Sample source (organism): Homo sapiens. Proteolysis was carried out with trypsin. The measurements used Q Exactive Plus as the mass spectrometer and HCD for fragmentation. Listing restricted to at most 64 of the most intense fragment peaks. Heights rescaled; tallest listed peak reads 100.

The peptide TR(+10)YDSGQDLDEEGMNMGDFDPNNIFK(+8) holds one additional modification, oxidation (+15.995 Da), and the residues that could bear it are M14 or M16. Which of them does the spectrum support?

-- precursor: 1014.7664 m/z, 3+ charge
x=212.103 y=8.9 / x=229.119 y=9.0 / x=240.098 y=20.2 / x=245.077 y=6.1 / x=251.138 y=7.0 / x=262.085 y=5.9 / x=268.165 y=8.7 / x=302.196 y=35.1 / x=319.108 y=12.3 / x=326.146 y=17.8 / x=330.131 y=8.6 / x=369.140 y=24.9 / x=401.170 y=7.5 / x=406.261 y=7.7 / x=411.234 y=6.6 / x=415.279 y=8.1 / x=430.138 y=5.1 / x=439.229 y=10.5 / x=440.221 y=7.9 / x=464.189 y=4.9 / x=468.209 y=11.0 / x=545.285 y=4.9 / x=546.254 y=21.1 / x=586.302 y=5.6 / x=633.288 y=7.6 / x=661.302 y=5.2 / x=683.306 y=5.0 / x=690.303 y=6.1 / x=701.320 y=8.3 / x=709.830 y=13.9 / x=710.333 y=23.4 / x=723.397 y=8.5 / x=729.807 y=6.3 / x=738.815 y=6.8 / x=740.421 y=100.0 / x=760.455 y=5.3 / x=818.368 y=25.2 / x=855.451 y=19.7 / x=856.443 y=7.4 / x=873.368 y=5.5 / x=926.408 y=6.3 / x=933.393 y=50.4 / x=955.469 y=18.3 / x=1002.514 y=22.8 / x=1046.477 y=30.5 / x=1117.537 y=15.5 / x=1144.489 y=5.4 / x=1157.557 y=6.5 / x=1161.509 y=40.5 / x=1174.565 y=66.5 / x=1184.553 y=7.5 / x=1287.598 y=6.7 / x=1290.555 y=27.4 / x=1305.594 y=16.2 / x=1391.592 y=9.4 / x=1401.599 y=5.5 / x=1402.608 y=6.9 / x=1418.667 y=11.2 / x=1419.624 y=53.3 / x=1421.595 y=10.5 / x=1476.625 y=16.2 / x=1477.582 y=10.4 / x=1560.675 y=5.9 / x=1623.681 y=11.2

Evidence: y12++ at 710.333 and y11 at 1305.594. Fits M14. Does not fit M16. The site turns out to be M14: TR(+10)YDSGQDLDEEGM(ox)NMGDFDPNNIFK(+8).

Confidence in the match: 85%
Alternative assignments: TR(+10)YDSGQDLDEEGMNM(ox)GDFDPNNIFK(+8) (15%)
Peak identities, taking the likeliest candidate: 212.103 (int PN), 229.119 (int DL), 245.077 (int DE), 251.138 (b2-NH3), 262.085 (int M(ox)N), 268.165 (b2), 302.196 (y2), 319.108 (int GM(ox)N), 326.146 (int PNN), 401.170 (b7-NH3++), 415.279 (y3), 439.229 (int PNNI), 546.254 (b4), 586.302 (int PNNIF), 633.288 (b5), 690.303 (b6), 701.320 (y12-H2O++), 710.333 (y12++), 723.397 (y6-NH3), 729.807 (b13-H2O++), 738.815 (b13++), 740.421 (y6), 818.368 (b7), 855.451 (y7), 933.393 (b8), 1002.514 (y8), 1046.477 (b9), 1117.537 (y9), 1144.489 (b10-NH3), 1161.509 (b10), 1174.565 (y10), 1287.598 (y11-H2O), 1290.555 (b11), 1305.594 (y11), 1401.599 (b12-H2O), 1402.608 (y12-NH3), 1476.625 (b13), 1623.681 (y14)